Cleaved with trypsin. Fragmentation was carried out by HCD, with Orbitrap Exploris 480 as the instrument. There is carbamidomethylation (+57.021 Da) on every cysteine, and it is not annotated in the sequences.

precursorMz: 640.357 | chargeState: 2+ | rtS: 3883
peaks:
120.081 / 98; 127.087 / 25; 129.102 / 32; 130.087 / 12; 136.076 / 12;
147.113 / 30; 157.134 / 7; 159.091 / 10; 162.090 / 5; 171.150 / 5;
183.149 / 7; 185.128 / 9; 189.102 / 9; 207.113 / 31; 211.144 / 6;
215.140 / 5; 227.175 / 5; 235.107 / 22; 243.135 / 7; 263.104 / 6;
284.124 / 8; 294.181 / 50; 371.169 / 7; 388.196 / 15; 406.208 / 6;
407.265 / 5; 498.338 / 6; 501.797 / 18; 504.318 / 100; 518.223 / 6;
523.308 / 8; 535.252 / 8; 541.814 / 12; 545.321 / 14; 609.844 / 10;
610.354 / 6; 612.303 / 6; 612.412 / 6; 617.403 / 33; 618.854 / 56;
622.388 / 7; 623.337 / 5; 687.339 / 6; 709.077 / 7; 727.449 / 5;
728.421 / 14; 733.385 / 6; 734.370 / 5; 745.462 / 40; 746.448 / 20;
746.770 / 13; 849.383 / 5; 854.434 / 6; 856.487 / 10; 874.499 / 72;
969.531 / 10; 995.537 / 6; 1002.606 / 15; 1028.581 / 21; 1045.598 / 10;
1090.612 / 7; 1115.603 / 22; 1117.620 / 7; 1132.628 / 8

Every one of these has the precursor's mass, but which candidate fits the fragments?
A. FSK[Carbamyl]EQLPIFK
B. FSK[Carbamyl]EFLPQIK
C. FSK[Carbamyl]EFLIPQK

Candidate A, FSK[Carbamyl]EQLPIFK. Counting the matched b and y ions gives 13 for A, 9 for B and 9 for C.

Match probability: 0.85
Assigned peaks: 504.32: y4 | 120.08: imm(F) | 874.50: y7 | 294.18: y2 | 745.46: y6 | 617.40: y5 | 129.10: y1-H2O | 207.11: a2 | 147.11: y1 | 235.11: b2 | 1028.58: y8-NH3 | 388.20: b3-H2O | 130.09: y1-NH3 | 1045.60: y8 | 856.49: y7-H2O | 523.31: y8^2 | 535.25: b4 | 1132.63: y9 | 183.15: int. LP-CO | 211.14: int. LP | 406.21: b3 | 518.22: b4-NH3 | 407.27: y3